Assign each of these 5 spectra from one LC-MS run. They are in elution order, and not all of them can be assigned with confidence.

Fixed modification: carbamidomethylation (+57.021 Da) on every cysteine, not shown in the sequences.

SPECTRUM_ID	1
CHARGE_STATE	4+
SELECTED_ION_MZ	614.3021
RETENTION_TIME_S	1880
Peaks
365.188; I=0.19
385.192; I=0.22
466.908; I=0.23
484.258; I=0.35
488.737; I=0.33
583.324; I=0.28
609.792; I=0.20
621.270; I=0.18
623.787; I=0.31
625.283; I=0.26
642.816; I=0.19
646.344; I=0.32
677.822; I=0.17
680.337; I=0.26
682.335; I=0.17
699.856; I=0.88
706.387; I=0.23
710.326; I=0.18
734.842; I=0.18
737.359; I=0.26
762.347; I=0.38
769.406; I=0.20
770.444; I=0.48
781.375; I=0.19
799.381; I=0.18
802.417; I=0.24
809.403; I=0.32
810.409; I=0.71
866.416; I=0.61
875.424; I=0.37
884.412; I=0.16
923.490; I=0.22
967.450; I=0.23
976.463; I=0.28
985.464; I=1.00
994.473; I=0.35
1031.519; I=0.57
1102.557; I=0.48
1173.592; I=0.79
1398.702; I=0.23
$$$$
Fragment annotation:
| m/z | ion |
|---|---|
| 625.283 | y5 |
| 762.347 | y6 |
| 875.424 | y7 |
| 1031.519 | y9 |
| 1102.557 | y10 |
| 1173.592 | y11 |
| 1398.702 | y13 |
| 699.856 | y13^2+ |
| 466.908 | y13^3+ |
| 884.412 | b8 |
| 985.464 | b9 |
| 642.816 | y12-NH3^2+ |
| 967.450 | b9-H2O |
| 781.375 | b16-H2O^2+ |
Possible sequences:
1) AWTIHAGM[Oxidation]TAPQAAGVIHSDFEK | strong
Theoretical neutral mass: 2453.1798 Da | Error: -0.2 ppm | Share of listed intensity explained: 44% | Cleavages seen: 9 of 22 | Neutral mass: 2453.179 Da | Order not fixed by the main ion series: A1-M8, P11-Q12, G15-V16, S19-K23

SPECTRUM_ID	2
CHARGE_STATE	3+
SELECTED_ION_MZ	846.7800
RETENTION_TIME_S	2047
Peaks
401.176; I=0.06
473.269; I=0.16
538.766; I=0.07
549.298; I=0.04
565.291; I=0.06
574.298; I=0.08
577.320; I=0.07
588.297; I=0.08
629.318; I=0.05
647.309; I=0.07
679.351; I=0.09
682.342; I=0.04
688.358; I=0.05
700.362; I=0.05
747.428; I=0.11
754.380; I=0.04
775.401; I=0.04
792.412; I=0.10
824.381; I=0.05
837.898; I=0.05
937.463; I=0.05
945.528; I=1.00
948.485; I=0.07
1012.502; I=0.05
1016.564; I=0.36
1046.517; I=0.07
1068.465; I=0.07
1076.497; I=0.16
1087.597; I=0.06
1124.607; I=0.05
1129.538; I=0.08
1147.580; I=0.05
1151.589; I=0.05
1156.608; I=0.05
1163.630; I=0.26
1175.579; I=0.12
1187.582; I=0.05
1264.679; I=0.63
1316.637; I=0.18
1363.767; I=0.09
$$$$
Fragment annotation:
| m/z | ion |
|---|---|
| 577.320 | y5 |
| 747.428 | y7 |
| 945.528 | y9 |
| 473.269 | y9^2+ |
| 1016.564 | y10 |
| 1163.630 | y11 |
| 1264.679 | y12 |
| 1363.767 | y13 |
| 647.309 | b6 |
| 775.401 | b7 |
| 1076.497 | b10 |
| 538.766 | b10^2+ |
| 1175.579 | b11 |
| 588.297 | b11^2+ |
| 688.358 | b13^2+ |
| 629.318 | b12-NH3^2+ |
| 679.351 | b13-H2O^2+ |
Possible sequences:
1) VETGM[Oxidation]IKPGM[Oxidation]VVTFAPTGLTTEVK | strong
Theoretical neutral mass: 2537.3121 Da | Error: +2.4 ppm | Share of listed intensity explained: 70% | Cleavages seen: 10 of 23 | Neutral mass: 2537.318 Da | Order not fixed by the main ion series: V1-I6, P8-M10, P16-T17, G18-L19, T20-K24

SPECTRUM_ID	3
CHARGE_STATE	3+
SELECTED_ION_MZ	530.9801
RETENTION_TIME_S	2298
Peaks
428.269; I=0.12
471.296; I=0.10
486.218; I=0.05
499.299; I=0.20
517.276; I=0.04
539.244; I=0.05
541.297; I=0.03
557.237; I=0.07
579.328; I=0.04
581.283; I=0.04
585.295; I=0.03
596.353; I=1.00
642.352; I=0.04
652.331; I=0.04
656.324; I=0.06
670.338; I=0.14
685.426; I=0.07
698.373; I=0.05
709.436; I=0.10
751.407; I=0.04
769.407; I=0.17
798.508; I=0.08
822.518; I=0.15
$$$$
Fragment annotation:
| m/z | ion |
|---|---|
| 428.269 | y4 |
| 499.299 | y5 |
| 596.353 | y6 |
| 709.436 | y7 |
| 822.518 | y8 |
| 670.338 | b7 |
| 769.407 | b8 |
| 579.328 | y6-NH3 |
| 539.244 | b6-H2O |
| 652.331 | b7-H2O |
| 751.407 | b8-H2O |
Possible sequences:
1) ALEGADLVIIPAGVPR | strong
Theoretical neutral mass: 1589.9141 Da | Error: +2.7 ppm | Share of listed intensity explained: 76% | Cleavages seen: 6 of 15 | Neutral mass: 1589.918 Da | Order not fixed by the main ion series: A1-L7, G13-R16

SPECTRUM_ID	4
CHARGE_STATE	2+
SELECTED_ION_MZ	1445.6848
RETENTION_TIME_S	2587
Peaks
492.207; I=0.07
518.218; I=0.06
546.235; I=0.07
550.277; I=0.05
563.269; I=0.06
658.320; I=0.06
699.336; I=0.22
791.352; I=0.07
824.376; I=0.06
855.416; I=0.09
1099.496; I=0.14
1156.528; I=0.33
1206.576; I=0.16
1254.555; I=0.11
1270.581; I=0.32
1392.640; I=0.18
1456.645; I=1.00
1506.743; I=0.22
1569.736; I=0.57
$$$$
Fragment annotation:
| m/z | ion |
|---|---|
| 699.336 | y5 |
| 855.416 | y7 |
| 1099.496 | y9 |
| 1156.528 | y10 |
| 1270.581 | y11 |
| 1456.645 | y12 |
| 1569.736 | y13 |
| 492.207 | b4 |
| 791.352 | b7 |
| 1206.576 | y11-CH4SO |
| 658.320 | b6-H2O |
Possible sequences:
1) TFNEALDTTQTVIWNGPM[Oxidation]GVFEFEK | strong
Theoretical neutral mass: 2889.3531 Da | Error: +0.7 ppm | Share of listed intensity explained: 79% | Cleavages seen: 9 of 24 | Neutral mass: 2889.355 Da | Order not fixed by the main ion series: T1-E4, A5-D7, T8-V12, P17-M18, G19-V20, F21-K25

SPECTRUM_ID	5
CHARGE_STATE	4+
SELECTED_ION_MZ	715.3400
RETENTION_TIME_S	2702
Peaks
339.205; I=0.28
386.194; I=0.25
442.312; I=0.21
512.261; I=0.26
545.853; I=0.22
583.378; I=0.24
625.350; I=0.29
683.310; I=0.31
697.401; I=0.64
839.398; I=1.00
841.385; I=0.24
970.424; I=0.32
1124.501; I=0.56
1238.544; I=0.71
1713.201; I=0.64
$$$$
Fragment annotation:
| m/z | ion |
|---|---|
| 683.310 | y5 |
| 839.398 | y7 |
| 970.424 | y8 |
| 1124.501 | y10 |
| 1238.544 | y11 |
Possible sequences:
1) TFNEALDTTQTVIWNGPMGVFEMEK | weak
Neutral mass: 2857.331 Da

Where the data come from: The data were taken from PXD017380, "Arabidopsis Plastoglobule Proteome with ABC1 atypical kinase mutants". The sample was sourced from Arabidopsis thaliana. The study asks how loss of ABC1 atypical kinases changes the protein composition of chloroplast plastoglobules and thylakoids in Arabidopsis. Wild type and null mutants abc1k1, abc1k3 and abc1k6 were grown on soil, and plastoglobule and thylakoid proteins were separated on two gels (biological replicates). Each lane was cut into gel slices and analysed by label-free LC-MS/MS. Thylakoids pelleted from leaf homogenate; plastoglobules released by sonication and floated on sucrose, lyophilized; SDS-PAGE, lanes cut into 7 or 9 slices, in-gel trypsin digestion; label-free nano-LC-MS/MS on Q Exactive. Sample conditions: strain: Col-0; time: 2.5 weeks growth; medium: soil, 16 hour photoperiod. Proteins were digested with trypsin. Acquisition was done on Q Exactive.